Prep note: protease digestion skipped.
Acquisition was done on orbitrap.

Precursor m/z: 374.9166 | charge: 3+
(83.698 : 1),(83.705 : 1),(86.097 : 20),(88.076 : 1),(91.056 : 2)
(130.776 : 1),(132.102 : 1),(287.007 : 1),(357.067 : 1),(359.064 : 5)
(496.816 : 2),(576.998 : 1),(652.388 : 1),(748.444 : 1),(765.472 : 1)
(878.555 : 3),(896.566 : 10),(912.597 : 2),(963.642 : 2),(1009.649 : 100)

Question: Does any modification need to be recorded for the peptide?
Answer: None to report.

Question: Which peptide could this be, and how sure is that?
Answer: IPRLERILL
Posterior probability: 99%

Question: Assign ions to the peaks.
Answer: imm. L/I = 86.097 | y1 = 132.102 | y8-NH3^2 = 496.816 | int(PRLER) = 652.388 | b6-NH3 = 748.444 | b6 = 765.472 | b7 = 878.555 | y7 = 912.597 | y8 = 1009.649